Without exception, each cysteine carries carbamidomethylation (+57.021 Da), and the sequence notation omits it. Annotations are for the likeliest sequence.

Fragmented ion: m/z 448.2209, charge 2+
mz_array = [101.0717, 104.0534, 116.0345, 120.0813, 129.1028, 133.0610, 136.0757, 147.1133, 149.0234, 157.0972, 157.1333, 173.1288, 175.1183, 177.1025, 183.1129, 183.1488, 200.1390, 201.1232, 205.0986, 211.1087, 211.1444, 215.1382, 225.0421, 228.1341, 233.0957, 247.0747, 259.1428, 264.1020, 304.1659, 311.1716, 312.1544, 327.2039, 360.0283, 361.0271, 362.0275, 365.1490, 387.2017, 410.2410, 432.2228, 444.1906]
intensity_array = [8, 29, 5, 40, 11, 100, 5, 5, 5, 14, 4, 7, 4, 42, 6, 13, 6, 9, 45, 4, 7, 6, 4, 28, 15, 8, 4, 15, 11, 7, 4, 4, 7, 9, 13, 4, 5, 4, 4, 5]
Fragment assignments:
imm(Q): 101.07
imm(M): 104.05
y1-17: 116.03
imm(F): 120.08
y1: 133.06
internal VT-28: 173.13
a2: 177.10
internal VT-18: 183.11
internal VQ-28: 200.14
internal VT: 201.12
b2: 205.10
internal VQ: 228.13
internal TM: 233.10
y2-17: 247.07
y2: 264.10
b3: 304.17
internal VQV: 327.20
y3: 365.15
b4: 432.22
Putative peptide: GFVQVTMN, confident
Modified residues: none | Precursor mass error: +0.3 ppm | Cleavages seen: 6 of 7 | Measured neutral mass: 894.427 Da | Termini: one end was not made by the enzyme | Residues whose order the peaks leave open: G1-F2

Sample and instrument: Proteolytic enzyme: trypsin. Which instrument and fragmentation? Q Exactive HF and HCD.